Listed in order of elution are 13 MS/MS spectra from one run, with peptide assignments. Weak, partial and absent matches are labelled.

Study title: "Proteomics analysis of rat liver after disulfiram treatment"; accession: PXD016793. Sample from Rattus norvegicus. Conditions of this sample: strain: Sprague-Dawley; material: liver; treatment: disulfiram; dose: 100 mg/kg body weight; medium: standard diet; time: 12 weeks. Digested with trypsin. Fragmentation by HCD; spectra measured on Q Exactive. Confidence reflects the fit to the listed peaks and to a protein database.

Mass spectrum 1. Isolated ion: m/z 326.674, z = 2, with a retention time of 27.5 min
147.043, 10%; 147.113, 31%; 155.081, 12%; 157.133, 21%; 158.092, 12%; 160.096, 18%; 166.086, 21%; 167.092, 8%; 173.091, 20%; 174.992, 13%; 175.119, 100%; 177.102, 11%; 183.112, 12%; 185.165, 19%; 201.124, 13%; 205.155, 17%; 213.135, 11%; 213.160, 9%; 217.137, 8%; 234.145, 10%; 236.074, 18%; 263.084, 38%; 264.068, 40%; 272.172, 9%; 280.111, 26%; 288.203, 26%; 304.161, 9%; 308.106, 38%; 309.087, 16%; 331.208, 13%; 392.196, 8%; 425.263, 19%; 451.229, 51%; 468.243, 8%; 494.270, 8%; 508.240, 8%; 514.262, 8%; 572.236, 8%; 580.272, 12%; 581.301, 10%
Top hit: unknown

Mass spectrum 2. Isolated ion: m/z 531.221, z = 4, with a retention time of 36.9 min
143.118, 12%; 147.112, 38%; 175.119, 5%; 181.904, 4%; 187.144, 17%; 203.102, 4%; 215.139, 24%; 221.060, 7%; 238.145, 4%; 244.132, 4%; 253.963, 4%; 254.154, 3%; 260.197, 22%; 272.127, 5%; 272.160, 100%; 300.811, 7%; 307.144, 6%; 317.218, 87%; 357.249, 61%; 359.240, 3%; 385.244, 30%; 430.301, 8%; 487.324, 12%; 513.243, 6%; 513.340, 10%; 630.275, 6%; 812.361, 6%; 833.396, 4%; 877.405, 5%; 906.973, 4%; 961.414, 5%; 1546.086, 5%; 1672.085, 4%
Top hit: no confident match

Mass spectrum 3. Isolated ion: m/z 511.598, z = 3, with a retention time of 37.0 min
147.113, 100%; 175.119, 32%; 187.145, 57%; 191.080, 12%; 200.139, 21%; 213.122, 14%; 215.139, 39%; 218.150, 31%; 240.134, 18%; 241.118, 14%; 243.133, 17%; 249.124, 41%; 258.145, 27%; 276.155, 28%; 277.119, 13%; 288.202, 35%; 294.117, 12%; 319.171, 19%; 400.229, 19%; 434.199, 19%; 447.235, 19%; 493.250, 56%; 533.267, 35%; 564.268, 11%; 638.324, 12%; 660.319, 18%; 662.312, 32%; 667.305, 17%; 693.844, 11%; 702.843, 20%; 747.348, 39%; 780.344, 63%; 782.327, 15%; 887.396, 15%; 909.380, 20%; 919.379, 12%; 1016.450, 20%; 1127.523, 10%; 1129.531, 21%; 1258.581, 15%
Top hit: KEETLREEELEK 75%
What each peak is: 147.11 (y1) | 240.13 (b2-H2O) | 241.12 (b2-NH3) | 258.15 (b2) | 276.16 (y2) | 564.27 (b9-NH3(2+)) | 638.32 (y10(2+)) | 693.84 (b11(2+)) | 702.84 (y11(2+)) | 1127.52 (b9-NH3)

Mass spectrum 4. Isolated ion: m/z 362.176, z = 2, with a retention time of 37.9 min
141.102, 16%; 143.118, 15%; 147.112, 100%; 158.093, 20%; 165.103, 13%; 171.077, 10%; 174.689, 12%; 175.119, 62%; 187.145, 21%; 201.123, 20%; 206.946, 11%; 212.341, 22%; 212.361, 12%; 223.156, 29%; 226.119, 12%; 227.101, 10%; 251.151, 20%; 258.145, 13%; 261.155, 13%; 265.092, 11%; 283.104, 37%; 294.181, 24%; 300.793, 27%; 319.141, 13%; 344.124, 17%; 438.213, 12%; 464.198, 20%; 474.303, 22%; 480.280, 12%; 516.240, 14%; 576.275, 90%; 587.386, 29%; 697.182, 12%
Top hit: unknown

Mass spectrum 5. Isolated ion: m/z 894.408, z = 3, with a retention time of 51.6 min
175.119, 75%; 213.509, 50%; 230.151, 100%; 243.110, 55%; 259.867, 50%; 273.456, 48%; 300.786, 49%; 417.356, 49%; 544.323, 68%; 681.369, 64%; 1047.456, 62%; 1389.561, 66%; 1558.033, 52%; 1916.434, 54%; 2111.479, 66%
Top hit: TKDYQDFQHLDNENDHHQLQR 60%
What each peak is: 175.12 (y1) | 230.15 (b2) | 544.32 (y4) | 681.37 (y5)

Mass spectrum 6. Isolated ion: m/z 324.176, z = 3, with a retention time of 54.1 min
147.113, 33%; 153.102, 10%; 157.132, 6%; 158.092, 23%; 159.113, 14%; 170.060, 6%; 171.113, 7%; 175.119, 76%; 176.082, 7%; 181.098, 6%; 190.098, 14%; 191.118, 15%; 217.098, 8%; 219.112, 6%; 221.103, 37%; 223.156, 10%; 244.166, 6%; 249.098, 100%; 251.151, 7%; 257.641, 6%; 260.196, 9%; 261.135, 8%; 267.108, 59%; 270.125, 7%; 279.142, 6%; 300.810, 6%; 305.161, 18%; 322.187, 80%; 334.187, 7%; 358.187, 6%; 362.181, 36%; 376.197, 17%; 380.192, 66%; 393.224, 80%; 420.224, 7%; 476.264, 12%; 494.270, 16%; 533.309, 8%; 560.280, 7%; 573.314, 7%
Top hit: EHIPTAFR 98%
Protein match: N-acetyltransferase 8 (Nat8, Q9QXT3)
Species: Rattus norvegicus
What each peak is: 158.09 (y1-NH3) | 175.12 (y1) | 191.12 (int AF-CO) | 219.11 (int AF) | 223.16 (int HI-CO) | 249.10 (b2-H2O) | 251.15 (int HI) | 267.11 (b2) | 305.16 (y2-NH3) | 322.19 (y2) | 362.18 (b3-H2O) | 376.20 (y3-NH3) | 380.19 (b3) | 393.22 (y3) | 476.26 (y4-H2O) | 494.27 (y4) | 560.28 (b5-H2O) | 573.31 (y5-H2O)

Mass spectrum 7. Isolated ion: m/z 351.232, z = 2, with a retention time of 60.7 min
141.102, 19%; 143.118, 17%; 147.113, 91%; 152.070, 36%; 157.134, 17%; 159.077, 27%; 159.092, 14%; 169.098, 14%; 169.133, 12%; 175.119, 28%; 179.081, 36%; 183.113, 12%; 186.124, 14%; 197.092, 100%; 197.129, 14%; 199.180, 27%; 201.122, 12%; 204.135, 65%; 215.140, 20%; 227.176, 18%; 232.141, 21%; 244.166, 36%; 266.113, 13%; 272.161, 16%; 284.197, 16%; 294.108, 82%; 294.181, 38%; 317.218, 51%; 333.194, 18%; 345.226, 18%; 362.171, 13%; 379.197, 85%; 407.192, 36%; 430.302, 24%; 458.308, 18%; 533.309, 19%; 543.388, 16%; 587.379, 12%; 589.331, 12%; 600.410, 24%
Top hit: TGLIIGK 95%
Protein match: Far upstream element-binding protein 1 (Fubp1, Q32PX7)
Species: Rattus norvegicus
What each peak is: 147.11 (y1) | 159.08 (b2) | 186.12 (y2-H2O) | 204.14 (y2) | 244.17 (a3) | 272.16 (b3) | 284.20 (int GLI) | 317.22 (y3) | 430.30 (y4) | 543.39 (y5) | 600.41 (y6)

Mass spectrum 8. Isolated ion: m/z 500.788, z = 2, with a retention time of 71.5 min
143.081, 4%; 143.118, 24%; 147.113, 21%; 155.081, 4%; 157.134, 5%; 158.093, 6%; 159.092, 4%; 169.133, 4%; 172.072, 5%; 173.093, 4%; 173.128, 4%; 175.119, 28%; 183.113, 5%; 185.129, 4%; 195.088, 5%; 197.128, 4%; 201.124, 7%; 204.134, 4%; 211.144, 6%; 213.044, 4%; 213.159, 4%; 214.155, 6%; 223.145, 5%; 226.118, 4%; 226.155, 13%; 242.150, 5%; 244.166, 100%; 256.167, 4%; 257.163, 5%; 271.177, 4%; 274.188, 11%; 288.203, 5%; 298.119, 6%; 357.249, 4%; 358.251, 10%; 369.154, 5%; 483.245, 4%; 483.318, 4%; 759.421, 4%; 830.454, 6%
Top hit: no confident match

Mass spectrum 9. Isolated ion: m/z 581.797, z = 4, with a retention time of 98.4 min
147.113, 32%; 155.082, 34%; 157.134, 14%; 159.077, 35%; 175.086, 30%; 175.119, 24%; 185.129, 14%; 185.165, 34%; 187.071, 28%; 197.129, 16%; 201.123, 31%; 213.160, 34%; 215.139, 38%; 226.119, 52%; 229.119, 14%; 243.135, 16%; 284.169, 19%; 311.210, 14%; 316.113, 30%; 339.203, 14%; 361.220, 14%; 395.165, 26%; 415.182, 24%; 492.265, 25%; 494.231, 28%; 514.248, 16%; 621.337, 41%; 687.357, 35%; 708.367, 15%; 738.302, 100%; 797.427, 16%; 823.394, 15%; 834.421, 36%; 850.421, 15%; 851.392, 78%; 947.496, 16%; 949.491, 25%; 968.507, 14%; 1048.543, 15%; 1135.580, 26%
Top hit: not identified

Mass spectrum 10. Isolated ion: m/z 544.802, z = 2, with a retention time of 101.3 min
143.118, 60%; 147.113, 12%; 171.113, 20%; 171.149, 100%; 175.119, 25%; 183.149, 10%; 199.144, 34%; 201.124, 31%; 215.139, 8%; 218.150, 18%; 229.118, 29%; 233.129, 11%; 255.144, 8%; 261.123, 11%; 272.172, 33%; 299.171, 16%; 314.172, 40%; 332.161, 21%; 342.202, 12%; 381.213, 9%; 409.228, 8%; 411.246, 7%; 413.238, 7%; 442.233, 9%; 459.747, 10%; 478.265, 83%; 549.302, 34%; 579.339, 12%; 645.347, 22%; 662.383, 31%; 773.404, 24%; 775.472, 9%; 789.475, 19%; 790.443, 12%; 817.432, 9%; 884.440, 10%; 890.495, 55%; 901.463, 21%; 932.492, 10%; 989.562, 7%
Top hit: unassigned
Some peaks fit a peptide that may have been co-isolated: VVDLLAPYAK, 2+, precursor 544.82. Ions: 147.11 (y1) | 199.14 (b2) | 218.15 (y2) | 314.17 (b3) | 381.21 (y3) | 478.27 (y4) | 549.30 (y5) | 662.38 (y6) | 775.47 (y7) | 890.50 (y8) | 989.56 (y9)

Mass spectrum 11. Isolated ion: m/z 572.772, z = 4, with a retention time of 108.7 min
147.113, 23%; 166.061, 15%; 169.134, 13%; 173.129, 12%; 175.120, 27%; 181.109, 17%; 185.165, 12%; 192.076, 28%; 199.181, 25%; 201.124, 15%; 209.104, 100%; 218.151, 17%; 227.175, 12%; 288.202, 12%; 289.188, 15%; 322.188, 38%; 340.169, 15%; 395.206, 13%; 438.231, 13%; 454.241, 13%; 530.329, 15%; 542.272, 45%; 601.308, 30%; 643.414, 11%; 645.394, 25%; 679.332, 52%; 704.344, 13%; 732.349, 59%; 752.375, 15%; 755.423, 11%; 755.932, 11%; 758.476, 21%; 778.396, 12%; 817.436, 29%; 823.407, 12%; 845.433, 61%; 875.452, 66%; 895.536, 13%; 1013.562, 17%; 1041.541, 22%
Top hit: no reliable match
Some peaks fit a peptide that may have been co-isolated: AHLLADMAHISGLVAAK, 3+, precursor 573.32. Ions: 147.11 (y1) | 209.10 (b2) | 218.15 (y2) | 289.19 (y3) | 322.19 (b3) | 645.39 (y7) | 752.38 (b7) | 758.48 (y8) | 895.54 (y9)

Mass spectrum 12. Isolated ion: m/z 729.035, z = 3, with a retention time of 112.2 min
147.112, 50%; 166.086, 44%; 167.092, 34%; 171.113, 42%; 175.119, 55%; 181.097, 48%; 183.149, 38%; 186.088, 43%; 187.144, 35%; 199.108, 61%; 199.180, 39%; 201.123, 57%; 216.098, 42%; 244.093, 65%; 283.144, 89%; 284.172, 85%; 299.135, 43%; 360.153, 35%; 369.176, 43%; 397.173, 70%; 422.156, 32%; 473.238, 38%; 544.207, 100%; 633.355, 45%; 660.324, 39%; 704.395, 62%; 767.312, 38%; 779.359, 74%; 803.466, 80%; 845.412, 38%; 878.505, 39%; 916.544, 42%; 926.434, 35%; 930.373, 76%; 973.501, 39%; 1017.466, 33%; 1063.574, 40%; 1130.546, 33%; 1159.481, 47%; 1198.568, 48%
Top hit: none found

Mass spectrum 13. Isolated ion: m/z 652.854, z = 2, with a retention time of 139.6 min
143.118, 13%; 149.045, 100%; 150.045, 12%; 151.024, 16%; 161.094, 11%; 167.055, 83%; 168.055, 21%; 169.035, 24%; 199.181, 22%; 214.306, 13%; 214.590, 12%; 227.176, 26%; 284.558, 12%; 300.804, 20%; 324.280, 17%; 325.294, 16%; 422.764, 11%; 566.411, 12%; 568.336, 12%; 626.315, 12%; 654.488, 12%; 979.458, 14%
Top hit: LLVQNIQDSM(ox)K 55%
What each peak is: 199.18 (a2) | 227.18 (b2) | 568.34 (b5) | 979.46 (y8)